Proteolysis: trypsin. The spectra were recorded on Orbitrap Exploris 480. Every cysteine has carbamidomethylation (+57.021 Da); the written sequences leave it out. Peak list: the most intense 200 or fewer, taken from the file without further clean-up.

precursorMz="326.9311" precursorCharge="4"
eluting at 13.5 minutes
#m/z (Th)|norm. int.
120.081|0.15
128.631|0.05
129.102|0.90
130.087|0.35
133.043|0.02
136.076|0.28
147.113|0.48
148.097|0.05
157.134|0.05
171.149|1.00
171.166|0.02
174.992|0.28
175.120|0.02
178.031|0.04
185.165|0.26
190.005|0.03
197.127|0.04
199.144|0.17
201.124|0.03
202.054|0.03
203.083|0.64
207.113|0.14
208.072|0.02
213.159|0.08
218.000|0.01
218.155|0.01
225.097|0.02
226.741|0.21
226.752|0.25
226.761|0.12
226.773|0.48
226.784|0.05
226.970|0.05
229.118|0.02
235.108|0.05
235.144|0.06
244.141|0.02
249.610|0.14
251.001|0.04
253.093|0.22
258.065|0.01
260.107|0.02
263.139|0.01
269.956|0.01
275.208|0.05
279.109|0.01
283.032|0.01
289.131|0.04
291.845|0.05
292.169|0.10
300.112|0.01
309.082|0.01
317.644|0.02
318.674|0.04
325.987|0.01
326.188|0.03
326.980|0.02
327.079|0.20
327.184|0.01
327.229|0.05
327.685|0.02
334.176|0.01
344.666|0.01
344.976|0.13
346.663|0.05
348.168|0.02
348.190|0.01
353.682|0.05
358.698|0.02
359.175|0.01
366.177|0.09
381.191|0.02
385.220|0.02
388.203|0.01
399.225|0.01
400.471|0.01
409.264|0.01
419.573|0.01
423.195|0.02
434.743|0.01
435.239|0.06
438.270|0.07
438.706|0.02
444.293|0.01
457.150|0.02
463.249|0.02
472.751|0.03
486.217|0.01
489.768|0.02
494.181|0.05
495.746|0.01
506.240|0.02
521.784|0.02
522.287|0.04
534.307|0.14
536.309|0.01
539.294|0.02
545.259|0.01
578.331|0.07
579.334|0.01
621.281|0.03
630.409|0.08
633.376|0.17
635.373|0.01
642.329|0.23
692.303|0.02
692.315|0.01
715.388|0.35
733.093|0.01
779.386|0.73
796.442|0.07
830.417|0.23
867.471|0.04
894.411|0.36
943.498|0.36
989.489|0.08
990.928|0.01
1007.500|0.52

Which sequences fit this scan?
VVVLDHGM(ox)YKK (99%)

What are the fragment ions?
171.149: a2, 129.102: y1-H2O, 779.386: y6, 1007.500: y8, 147.113: y1, 943.498: y8-CH4SO, 894.411: y7, 715.388: y6-CH4SO, 130.087: y1-NH3, 136.076: immonium Y, 830.417: y7-CH4SO, 642.329: y5, 199.144: b2, 366.177: int(LDH), 989.489: y8-H2O, 438.270: y3, 578.331: y5-CH4SO, 275.208: y2, 438.706: y7-H2O 2+, 457.150: int(DHGM(ox)), 423.195: int(LDHG), 579.334: y5-CH4SO 13C

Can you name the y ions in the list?
y1, y2, y3, y5, y6, y7 and y8.